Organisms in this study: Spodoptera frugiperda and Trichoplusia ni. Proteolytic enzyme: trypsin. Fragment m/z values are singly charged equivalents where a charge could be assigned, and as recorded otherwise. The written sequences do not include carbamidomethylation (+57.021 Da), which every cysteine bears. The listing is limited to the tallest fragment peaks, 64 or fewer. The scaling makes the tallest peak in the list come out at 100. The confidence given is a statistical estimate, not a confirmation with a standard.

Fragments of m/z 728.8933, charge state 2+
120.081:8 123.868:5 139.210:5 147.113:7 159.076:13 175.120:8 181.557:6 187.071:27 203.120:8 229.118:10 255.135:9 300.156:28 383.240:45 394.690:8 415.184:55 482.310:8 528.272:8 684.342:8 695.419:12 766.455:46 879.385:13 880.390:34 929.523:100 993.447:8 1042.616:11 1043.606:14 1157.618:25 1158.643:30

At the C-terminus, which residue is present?
K, that is, lysine.

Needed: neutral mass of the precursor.
Using (m/z − 1.00728) × 2, the mass is 1455.772 Da.

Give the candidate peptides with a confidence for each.
N(deam)ALDLYANVVHVK - 0.98

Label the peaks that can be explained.
147.113 (y1 +K), 383.240 (y3 +HV), 482.310 (y4 +V), 695.419 (y6 +NV), 766.455 (y7 +A), 929.523 (y8 +Y), 1042.616 (y9 +L), 1157.618 (y10 +D), 187.071 (b2 +N(deam)A), 300.156 (b3 +L), 415.184 (b4 +D), 528.272 (b5 +L), 159.076 (a2), 229.118 (int. LD)

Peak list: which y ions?
y1, y3, y4, y6, y7, y8, y9 and y10.

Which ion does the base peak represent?
The ion observed at m/z 929.523 is y8. It represents the last 8 residues (YANVVHVK), charge 1+.

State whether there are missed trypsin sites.
None were missed.